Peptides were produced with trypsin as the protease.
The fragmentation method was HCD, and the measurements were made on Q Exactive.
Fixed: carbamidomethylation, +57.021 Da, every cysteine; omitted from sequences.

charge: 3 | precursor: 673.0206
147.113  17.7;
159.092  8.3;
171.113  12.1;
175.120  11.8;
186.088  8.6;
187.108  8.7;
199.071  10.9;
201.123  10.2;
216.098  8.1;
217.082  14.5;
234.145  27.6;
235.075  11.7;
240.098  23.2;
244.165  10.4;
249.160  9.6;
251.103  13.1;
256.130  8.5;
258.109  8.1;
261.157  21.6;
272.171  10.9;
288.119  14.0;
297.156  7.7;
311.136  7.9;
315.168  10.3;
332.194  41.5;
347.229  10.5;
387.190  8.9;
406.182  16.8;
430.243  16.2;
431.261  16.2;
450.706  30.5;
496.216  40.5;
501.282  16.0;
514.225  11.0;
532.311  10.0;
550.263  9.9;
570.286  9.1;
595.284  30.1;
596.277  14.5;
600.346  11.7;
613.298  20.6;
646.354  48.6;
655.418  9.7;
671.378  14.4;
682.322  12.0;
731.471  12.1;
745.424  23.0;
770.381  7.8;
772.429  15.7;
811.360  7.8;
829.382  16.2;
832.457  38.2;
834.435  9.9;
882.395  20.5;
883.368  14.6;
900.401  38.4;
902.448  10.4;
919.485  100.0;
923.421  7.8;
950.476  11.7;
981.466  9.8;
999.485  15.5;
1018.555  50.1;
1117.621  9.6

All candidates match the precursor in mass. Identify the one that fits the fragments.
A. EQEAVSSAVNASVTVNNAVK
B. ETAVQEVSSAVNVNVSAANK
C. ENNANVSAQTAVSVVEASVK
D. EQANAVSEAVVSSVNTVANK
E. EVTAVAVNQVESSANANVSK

Choice D (EQANAVSEAVVSSVNTVANK). Matched fragment ions of the b and y series: 4 for A, 3 for B, 1 for C, 17 for D and 2 for E.

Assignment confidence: 99%
Assignments:
m/z 919.485: y9
m/z 1018.555: y10
m/z 646.354: y6
m/z 332.194: y3
m/z 496.216: b5-H2O
m/z 900.401: b9
m/z 832.457: y8
m/z 595.284: b6-H2O
m/z 240.098: b2-H2O
m/z 745.424: y7
m/z 261.157: y2
m/z 613.298: b6
m/z 882.395: b9-H2O
m/z 147.113: y1
m/z 431.261: y4
m/z 829.382: b8
m/z 999.485: b10
m/z 883.368: b9-NH3
m/z 596.277: b6-NH3
m/z 217.082: int(SE)
m/z 288.119: int(SEA)
m/z 171.113: int(AV)
m/z 682.322: b7-H2O
m/z 514.225: b5
m/z 199.071: int(SE-H2O)
m/z 902.448: y9-NH3
m/z 315.168: y3-NH3
m/z 201.123: int(TV)
m/z 532.311: y5
m/z 981.466: b10-H2O
m/z 1117.621: y11
m/z 387.190: int(AVSE)
m/z 187.108: int(VS)
m/z 186.088: int(AN)
m/z 216.098: int(NT)
m/z 258.109: b2
m/z 311.136: b3-H2O
m/z 811.360: b8-H2O